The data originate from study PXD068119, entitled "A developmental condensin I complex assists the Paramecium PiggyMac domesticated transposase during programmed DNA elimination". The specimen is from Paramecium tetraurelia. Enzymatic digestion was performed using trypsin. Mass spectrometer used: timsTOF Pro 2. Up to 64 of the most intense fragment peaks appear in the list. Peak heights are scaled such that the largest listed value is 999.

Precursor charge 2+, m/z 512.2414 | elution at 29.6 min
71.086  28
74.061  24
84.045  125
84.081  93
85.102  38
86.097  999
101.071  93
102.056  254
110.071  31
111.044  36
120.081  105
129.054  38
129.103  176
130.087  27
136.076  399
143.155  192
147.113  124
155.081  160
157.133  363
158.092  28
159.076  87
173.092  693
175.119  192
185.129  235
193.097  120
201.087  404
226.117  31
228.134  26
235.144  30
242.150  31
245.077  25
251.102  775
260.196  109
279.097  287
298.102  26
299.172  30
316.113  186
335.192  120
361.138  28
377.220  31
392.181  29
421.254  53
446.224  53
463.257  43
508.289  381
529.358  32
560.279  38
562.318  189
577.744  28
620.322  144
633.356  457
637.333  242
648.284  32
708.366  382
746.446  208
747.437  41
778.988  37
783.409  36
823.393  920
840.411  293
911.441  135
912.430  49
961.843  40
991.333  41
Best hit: AEDAESFVR (prob. 0.99)
Chemical formula: C43H66N12O17
Explained intensity: 37%
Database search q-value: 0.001
Taxon: Paramecium tetraurelia
Order taken from the database: A1-E2, F7-V8
Assignments:
84.045 imm(E-H2O)
102.056 imm(E)
120.081 imm(F)
158.092 y1-NH3
173.092 a2
175.119 y1
201.087 b2
298.102 b3-H2O
316.113 b3
421.254 y3
508.289 y4
637.333 y5
708.366 y6
823.393 y7